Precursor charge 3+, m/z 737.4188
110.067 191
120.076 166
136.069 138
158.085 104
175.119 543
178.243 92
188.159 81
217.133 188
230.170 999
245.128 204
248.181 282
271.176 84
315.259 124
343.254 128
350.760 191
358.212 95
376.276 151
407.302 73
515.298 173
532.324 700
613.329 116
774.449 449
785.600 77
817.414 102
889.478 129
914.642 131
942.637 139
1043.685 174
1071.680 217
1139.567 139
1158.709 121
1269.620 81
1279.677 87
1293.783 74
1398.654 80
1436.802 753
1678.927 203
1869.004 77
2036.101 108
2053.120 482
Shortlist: {"[TMT6plex]-LK[TMT6plex]LEESYDLEPFLR": "99%"}
PTMs: a TMT 6/10/11-plex tag on the N-terminus and a TMT 6/10/11-plex tag on K2
Formula: C97[13C]8H166N20[15N]2O29
Calculated mass: 2209.2400 Da
Matched intensity: 71%
Bonds covered: 10 of 13
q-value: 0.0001
Source protein: Serpin B8 (SERPINB8, P50452)
Location: 271-284
Assignments: {"175.119": "y_1", "217.133": "PF-CO internal", "230.170": "intact tag", "245.128": "PF internal", "271.176": "y_2-NH3", "315.259": "a_1", "343.254": "b_1", "350.760": "b_2(2+)", "358.212": "PFL internal", "407.302": "b_3(2+)", "515.298": "y_4-NH3", "532.324": "y_4", "774.449": "y_6", "785.600": "a_3", "889.478": "y_7", "914.642": "a_4", "942.637": "b_4", "1043.685": "a_5", "1071.680": "b_5", "1139.567": "y_9", "1158.709": "b_6", "1436.802": "b_8", "1678.927": "b_10"}

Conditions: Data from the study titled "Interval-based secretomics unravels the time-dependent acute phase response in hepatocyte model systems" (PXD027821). Species of origin: Homo sapiens. Secretomes dried, processed by SP3, digested with trypsin/LysC, TMT-labelled, pooled, high-pH reversed-phase fractionated into 8 fractions; nanoLC C18 50 cm, DDA on Q Exactive Plus or Orbitrap Fusion Lumos. Sample details: material: secretome (cell culture supernatant). Cleaved with trypsin.